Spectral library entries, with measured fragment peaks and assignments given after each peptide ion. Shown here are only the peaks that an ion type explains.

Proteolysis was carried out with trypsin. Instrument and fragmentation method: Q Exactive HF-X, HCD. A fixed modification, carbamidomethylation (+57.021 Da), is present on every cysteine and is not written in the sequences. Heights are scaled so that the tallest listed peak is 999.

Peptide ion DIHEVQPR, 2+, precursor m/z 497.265
1) 102.057/29 imm E
2) 110.073/310 imm H
3) 175.122/62 y1
4) 201.126/351 a2
5) 251.153/32 internal IH
6) 255.148/70 y2-17
7) 267.113/78 internal HE
8) 272.175/115 y2
9) 348.171/59 b3-18
10) 366.182/169 b3
11) 383.208/999 y6^2+
12) 400.236/70 y3
13) 439.752/85 y7^2+
14) 495.227/77 b4
15) 499.306/268 y4
16) 628.350/488 y5
17) 765.411/191 y6
How sure: 0.99

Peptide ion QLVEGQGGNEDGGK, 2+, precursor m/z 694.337
1) 101.073/82 a1
2) 102.057/62 imm E
3) 129.104/206 y1-18
4) 147.116/89 y1
5) 201.127/92 internal VE-28
6) 214.158/707 a2
7) 224.142/256 b2-18
8) 225.127/106 b2-17
9) 229.122/228 internal VE
10) 242.153/561 b2
11) 261.159/284 y3
12) 323.213/114 b3-18
13) 324.197/266 b3-17
14) 341.223/396 b3
15) 376.187/205 y4
16) 452.257/92 b4-18
17) 453.237/65 b4-17
18) 509.277/83 b5-18
19) 676.303/186 y7
20) 685.329/999 parent-18^2+
21) 733.324/621 y8
22) 844.344/88 y9-17
23) 861.386/92 y9
24) 901.376/120 y10-17
25) 918.400/777 y10
26) 1029.440/156 y11-18
27) 1047.449/661 y11
28) 1109.499/78 b11-18
29) 1146.518/547 y12
How sure: 0.99